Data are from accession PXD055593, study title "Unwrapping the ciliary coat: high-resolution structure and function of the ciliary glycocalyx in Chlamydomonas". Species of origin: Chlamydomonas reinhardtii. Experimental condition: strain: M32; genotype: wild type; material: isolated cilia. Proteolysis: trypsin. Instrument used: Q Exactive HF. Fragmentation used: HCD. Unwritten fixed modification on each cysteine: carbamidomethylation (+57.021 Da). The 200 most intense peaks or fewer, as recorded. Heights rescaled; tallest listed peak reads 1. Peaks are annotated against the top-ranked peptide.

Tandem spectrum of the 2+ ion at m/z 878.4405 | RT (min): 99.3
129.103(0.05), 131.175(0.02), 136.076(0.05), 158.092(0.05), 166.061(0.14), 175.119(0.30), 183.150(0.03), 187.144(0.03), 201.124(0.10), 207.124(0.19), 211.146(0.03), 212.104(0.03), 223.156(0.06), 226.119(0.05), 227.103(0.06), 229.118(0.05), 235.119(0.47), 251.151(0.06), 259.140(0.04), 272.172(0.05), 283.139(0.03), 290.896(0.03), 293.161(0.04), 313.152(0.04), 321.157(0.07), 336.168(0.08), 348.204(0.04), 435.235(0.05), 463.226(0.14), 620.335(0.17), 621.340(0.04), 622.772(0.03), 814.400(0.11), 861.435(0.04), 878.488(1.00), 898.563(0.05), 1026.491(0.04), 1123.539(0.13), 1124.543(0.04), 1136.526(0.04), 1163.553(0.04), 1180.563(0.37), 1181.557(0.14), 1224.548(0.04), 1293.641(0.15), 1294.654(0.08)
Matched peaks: 175.119 y1, 620.335 y6, 1026.491 y10, 1123.539 y11, 1180.563 y12, 1293.641 y13, 229.118 b2, 463.226 b4, 1136.526 b11, 158.092 y1-17, 259.140 y2-17, 201.124 a2, 435.235 a4, 183.150 internal LP-28, 207.124 internal PH-28, 211.146 internal LP, 212.104 internal GPG, 223.156 internal HL-28, 226.119 internal PGA, 235.119 internal PH, 251.151 internal HL, 283.139 internal GPGA, 348.204 internal LPH, 136.076 imm(Y), 621.340 y6 isotope, 1124.543 y11 isotope, 1181.557 y12 isotope, 1294.654 y13 isotope
Possible peptides:
  DLPHLGPGAYDSTGVTR, 0.90
PTMs: none; Molecular formula: C76H118N22O26; Mass error: +4.4 ppm; Intensity explained: 61%; Taxon: Chlamydomonas reinhardtii; Neutral mass: 1754.866 Da; Order not shown by the fragments: D1-L2, P3-H4, G8-D11, S12-T16